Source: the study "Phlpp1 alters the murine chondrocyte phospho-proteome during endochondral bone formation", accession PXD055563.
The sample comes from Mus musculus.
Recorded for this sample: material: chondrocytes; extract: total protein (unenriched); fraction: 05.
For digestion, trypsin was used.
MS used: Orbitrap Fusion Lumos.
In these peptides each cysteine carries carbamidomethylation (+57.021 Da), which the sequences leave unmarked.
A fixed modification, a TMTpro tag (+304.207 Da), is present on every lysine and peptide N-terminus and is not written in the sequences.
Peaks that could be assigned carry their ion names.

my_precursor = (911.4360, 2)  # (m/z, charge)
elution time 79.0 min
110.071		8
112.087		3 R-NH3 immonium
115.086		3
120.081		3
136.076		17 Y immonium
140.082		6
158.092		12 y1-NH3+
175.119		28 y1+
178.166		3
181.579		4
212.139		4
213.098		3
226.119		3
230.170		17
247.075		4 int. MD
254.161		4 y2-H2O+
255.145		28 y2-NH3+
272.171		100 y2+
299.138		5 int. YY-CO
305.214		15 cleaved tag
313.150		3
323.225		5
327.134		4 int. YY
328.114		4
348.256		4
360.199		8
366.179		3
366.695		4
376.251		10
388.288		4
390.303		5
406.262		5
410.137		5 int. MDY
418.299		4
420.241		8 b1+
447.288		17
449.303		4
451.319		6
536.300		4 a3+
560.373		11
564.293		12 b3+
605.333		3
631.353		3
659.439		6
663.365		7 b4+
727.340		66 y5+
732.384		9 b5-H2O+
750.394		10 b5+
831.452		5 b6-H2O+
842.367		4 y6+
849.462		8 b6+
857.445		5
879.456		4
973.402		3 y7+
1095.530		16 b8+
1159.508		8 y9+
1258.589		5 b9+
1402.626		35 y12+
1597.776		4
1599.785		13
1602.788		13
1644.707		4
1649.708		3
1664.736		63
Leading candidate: DGSVSVMDYYEPR (confidence 0.99)
Monoisotopic mass: 1820.8576 Da; Precursor error: -0.1 ppm; Protein match: CD109 antigen (Cd109, Q8R422); Location: 1376-1388; Neutral mass: 1820.857 Da; Order taken from the database: G2-S3, Y10-E11